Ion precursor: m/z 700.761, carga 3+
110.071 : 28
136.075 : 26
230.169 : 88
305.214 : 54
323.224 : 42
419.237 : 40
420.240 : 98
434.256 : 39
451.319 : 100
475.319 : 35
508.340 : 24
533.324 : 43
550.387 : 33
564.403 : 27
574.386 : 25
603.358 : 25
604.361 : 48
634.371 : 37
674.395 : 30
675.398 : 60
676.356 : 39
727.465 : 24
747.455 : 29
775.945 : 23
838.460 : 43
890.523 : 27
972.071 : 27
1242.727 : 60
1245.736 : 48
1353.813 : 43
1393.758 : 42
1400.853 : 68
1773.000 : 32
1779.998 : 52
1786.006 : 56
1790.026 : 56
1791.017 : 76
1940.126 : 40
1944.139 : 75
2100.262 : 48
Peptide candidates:
- (+304.21)-EVTLPLPRPQDVK(+304.21)	0.99
PTMs: a TMTpro tag on the N-terminus and a TMTpro tag on K13
Theoretical neutral mass: 2099.2600 Da
Explained intensity: 26%
Bond coverage: 7 of 12
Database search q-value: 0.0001
Protein match: Collagen alpha-1(XII) chain (Col12a1, Q60847)
Residues: 1561-1573
Organism: Mus musculus
Neutral mass: 2099.261 Da
Fragment assignments: 451.319 (y1), 305.214 (whole tag), 2100.262 (parent), 533.324 (b2), 1353.813 (y9), 434.256 (b1), 634.371 (b3), 550.387 (y2), 747.455 (b4), 890.523 (y5), 775.945 (b11²⁺)
Likely co-fragmented peptide: (+304.21)-DIAAYIK(+304.21) (2+, m/z 701.43): 564.403 (y2), 604.361 (b3), 675.398 (b4), 727.465 (y3), 838.460 (b5)

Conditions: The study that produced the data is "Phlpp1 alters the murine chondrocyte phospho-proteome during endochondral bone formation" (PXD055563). Source species: Mus musculus. Cell lysis in SDS/TEAB, S-trap trypsin digestion, TMTpro labelling, basic pH fractionation into 12 concatenated fractions; part analysed as total proteome, rest Fe-NTA phosphopeptide enriched; nanoLC C18 120 min gradient, Orbitrap Eclipse DDA. Experimental condition: material: chondrocytes; extract: total protein (unenriched); fraction: 11. The sample was digested using trypsin.